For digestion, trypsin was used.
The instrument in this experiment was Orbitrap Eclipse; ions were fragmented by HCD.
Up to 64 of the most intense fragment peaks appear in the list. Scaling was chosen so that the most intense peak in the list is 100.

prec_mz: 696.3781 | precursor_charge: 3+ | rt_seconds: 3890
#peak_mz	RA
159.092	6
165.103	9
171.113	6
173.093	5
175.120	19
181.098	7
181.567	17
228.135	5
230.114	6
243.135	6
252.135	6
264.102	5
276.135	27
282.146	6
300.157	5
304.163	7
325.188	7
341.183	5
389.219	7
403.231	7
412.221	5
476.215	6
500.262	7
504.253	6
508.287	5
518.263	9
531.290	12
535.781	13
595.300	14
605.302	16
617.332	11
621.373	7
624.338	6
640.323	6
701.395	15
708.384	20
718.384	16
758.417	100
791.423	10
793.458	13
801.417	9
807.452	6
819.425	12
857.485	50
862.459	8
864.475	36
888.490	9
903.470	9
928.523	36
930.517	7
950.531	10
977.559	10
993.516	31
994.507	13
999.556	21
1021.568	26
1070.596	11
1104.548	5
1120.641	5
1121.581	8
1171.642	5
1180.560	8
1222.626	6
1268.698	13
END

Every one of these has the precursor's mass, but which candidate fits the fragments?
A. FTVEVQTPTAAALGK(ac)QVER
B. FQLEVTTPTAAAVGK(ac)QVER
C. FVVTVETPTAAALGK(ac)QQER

Candidate B. Count of matched b and y ions: 6 for A, 18 for B and 2 for C.

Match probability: 0.99
Peak identities: 758.42: y6, 857.49: y7, 928.52: y8, 276.14: b2, 999.56: y9, 175.12: y1, 718.38: b6, 701.40: y5, 1268.70: y12, 531.29: y4, 819.43: b7, 1070.60: y10, 617.33: b5, 801.42: b7-H2O, 518.26: b4, 389.22: b3, 304.16: y2, 403.23: y3, 243.14: internal LE, 171.11: internal AV, 282.15: internal TTP-H2O, 412.22: internal PTAAA, 300.16: internal TTP, 228.14: internal GK(ac), 341.18: internal PTAA, 173.09: internal TA, 1171.64: y11